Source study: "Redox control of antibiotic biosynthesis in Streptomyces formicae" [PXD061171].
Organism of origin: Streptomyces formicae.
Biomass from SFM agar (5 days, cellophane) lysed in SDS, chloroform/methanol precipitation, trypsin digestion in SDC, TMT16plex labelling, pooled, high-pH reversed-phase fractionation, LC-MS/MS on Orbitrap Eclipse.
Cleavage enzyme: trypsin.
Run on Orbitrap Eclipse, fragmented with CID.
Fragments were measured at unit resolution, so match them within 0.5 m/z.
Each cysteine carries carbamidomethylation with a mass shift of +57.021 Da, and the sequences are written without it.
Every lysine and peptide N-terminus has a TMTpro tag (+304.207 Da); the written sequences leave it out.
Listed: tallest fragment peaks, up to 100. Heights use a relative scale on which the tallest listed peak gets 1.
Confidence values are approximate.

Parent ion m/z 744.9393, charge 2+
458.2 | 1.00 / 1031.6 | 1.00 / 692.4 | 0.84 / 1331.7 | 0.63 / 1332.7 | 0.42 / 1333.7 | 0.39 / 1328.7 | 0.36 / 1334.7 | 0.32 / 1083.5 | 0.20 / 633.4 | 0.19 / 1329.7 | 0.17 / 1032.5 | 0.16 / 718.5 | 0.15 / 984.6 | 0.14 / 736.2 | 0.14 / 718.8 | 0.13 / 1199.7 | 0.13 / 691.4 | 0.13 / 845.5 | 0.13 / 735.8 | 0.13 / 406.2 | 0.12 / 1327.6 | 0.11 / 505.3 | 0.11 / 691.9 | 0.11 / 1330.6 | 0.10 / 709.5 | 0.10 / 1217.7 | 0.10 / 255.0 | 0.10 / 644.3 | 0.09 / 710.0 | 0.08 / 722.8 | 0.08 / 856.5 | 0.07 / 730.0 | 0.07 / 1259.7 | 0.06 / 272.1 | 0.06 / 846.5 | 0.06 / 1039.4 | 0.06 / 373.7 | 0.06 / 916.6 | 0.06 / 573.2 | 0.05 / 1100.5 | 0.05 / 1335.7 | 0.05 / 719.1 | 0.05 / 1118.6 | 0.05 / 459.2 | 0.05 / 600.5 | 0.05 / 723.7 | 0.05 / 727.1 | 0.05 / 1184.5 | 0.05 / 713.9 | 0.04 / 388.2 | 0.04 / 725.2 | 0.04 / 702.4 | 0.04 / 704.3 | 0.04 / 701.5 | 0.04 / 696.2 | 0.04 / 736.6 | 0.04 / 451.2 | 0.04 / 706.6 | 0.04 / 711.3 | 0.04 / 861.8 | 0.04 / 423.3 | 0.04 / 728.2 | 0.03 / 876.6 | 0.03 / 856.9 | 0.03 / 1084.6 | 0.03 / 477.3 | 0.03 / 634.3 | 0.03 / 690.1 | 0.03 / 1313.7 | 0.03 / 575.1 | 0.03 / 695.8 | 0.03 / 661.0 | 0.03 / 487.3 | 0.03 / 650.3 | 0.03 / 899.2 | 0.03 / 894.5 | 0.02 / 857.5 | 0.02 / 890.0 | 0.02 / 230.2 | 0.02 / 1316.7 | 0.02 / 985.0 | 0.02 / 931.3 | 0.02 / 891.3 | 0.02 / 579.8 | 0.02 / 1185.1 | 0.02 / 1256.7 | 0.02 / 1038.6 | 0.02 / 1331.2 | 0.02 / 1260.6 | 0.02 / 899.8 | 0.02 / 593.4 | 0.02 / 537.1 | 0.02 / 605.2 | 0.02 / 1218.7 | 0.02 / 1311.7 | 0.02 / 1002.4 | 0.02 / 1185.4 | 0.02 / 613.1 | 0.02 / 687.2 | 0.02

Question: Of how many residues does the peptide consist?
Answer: It contains 11 residues.

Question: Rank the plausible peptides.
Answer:
* TVQLVADSVPR - 99%

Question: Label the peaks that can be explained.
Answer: 458.2 [y(4)+] | 1031.6 [b(7)+] | 1083.5 [y(10)+] | 633.4 [b(3)+] | 1032.5 [b(7)+ iso1] | 718.5 [a(4)+] | 984.6 [y(9)+] | 736.2 [precursor-H2O++] | 1199.7 [b(9)-H2O+] | 845.5 [b(5)+] | 406.2 [b(1)+] | 505.3 [b(2)+] | 1217.7 [b(9)+] | 644.3 [y(6)+] | 856.5 [y(8)+] | 272.1 [y(2)+] | 846.5 [b(5)+ iso1] | 916.6 [b(6)+] | 573.2 [y(5)+] | 1118.6 [b(8)+] | 459.2 [y(4)+ iso1] | 1084.6 [y(10)+ iso1] | 477.3 [a(2)+] | 634.3 [b(3)+ iso1] | 487.3 [b(2)-H2O+] | 1218.7 [b(9)+ iso1]

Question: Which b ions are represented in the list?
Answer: b1, b2, b3, b5, b6, b7, b8 and b9.

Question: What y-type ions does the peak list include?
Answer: y2, y4, y5, y6, y8, y9 and y10.

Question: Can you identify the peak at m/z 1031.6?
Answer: Assignment for m/z 1031.6: b(7)+, i.e. the first 7 residues (TVQLVAD), charge 1+.